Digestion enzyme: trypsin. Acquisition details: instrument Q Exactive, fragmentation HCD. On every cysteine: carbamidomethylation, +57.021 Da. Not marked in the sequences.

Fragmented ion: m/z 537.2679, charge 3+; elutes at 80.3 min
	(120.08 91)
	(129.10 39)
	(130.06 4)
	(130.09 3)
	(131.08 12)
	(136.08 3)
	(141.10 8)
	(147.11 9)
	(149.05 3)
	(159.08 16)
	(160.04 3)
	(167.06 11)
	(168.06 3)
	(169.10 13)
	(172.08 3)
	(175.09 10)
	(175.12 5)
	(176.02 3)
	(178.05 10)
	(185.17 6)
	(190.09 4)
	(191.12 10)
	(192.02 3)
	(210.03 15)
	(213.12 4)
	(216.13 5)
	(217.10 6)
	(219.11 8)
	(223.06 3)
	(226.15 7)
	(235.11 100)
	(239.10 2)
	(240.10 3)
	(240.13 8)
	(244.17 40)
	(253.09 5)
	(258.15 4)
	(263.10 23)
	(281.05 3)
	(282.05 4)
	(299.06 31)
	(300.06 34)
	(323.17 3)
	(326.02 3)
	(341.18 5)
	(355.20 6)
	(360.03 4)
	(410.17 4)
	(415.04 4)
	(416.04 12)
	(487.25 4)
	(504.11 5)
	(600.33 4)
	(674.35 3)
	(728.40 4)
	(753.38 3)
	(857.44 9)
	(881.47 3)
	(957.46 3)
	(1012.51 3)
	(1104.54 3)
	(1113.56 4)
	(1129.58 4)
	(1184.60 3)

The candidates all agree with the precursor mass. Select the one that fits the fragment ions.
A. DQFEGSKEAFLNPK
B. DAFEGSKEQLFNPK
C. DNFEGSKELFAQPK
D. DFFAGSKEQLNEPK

D; DFFAGSKEQLNEPK. b and y ions matched: 2 for A, 2 for B, 2 for C and 10 for D.

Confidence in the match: firm, 99%
Marked peaks: a2 (235.11), Imm-F (120.08), y2 (244.17), y1-H2O (129.10), b2 (263.10), int FA-CO (191.12), y7 (857.44), y1 (147.11), int KE-H2O (240.13), int FA (219.11), y2-H2O (226.15), y3-H2O (355.20), int SK (216.13), y5 (600.33), y4 (487.25), y6 (728.40), y10 (1129.58), int KE (258.15), b3 (410.17), y1-NH3 (130.09), y12++ (674.35)